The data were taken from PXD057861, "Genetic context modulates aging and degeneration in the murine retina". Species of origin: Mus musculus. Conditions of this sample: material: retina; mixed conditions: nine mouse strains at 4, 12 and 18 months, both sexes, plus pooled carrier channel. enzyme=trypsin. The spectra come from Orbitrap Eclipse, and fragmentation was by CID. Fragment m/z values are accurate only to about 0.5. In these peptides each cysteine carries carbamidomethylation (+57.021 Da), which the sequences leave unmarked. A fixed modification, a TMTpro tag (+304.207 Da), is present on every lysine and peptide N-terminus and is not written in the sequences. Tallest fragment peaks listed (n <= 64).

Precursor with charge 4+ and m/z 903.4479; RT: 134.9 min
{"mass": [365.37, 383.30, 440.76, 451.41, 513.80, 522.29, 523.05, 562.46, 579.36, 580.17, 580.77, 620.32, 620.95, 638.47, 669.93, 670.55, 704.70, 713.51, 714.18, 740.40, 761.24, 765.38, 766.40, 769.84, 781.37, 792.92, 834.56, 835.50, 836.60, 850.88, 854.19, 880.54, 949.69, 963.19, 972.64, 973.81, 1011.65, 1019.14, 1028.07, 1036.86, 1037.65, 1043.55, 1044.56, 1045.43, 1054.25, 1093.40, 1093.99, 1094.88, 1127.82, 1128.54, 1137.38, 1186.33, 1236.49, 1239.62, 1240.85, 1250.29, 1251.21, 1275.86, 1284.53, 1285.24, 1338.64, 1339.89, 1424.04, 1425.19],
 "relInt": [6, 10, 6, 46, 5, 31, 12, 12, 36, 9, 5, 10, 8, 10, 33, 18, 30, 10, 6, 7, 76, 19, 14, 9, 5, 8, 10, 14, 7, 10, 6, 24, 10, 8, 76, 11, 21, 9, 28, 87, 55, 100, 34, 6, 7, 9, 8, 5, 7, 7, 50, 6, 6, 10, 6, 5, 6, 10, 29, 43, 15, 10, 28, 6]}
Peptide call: SFVQNYPVVSIEDPFDQDDW(diox)GAWQK (prob. 0.80)
Fragment assignments: {"383.30": "y3²⁺", "451.41": "y1", "579.36": "y2", "580.17": "y2 iso1", "620.32": "b3-H2O or b8²⁺", "638.47": "b3", "669.93": "b9²⁺", "713.51": "b10²⁺", "765.38": "y3", "792.92": "y10²⁺", "834.56": "b12²⁺", "880.54": "b5", "972.64": "y13²⁺", "1028.07": "y14-H2O²⁺", "1036.86": "y14²⁺", "1043.55": "b6", "1044.56": "b6 iso1", "1093.40": "y15²⁺", "1137.38": "y16²⁺", "1236.49": "y18²⁺", "1239.62": "b8", "1284.53": "y19²⁺", "1338.64": "b9", "1424.04": "b22²⁺"}